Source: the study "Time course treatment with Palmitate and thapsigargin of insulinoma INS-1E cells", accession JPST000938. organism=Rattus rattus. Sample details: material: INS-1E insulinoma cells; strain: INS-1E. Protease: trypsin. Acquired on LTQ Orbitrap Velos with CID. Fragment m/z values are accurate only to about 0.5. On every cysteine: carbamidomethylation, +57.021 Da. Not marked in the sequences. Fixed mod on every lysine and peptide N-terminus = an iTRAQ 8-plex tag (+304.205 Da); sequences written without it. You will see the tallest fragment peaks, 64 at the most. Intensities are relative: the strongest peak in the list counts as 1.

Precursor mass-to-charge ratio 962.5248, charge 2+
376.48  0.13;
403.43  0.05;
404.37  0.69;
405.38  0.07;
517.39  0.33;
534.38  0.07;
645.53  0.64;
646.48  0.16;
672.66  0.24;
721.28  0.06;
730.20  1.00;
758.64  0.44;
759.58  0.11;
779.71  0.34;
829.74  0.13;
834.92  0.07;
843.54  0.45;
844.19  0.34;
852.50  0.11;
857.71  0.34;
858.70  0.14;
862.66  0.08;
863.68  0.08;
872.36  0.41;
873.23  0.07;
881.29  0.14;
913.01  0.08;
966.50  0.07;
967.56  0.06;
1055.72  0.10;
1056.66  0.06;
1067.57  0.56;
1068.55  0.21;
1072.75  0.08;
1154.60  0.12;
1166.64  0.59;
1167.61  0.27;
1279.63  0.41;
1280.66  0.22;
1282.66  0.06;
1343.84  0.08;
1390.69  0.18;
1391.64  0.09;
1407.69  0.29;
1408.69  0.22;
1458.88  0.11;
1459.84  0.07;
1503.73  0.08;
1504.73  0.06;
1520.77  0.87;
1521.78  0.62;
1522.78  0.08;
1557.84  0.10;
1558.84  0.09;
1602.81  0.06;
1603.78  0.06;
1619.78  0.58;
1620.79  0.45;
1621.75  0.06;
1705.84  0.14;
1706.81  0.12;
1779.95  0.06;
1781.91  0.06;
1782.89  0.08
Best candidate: VLQIVTNRDDVQGY
Certainty: 0.99
Molecular formula: C77[13C]7H138N23[15N]O27
Precursor error: -0.9 ppm
Matched intensity: 79%
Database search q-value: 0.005
From protein: AP-2 complex subunit alpha (Ap2a1, A0A8I6A4J2)
Position in protein: 500-513
Order not shown by the fragments: R8-D9
Fragment ions:
* 376.48 = a1
* 404.37 = b1
* 405.38 = b1 isotope
* 517.39 = b2
* 534.38 = y9²⁺
* 645.53 = b3
* 646.48 = b3 isotope
* 672.66 = b9²⁺
* 730.20 = b10²⁺
* 758.64 = b4
* 759.58 = b4 isotope
* 779.71 = b11²⁺
* 829.74 = a5
* 843.54 = b12²⁺
* 852.50 = y7
* 857.71 = b5
* 858.70 = b5 isotope
* 872.36 = b13²⁺
* 966.50 = y8
* 1055.72 = b7-NH3
* 1056.66 = b7-NH3 isotope
* 1067.57 = y9
* 1068.55 = y9 isotope
* 1072.75 = b7
* 1166.64 = y10
* 1167.61 = y10 isotope
* 1279.63 = y11
* 1280.66 = y11 isotope
* 1343.84 = b9
* 1390.69 = y12-NH3
* 1391.64 = y12-NH3 isotope
* 1407.69 = y12
* 1408.69 = y12 isotope
* 1458.88 = b10
* 1459.84 = b10 isotope
* 1503.73 = y13-NH3
* 1504.73 = y13-NH3 isotope
* 1520.77 = y13
* 1521.78 = y13 isotope
* 1557.84 = b11
* 1558.84 = b11 isotope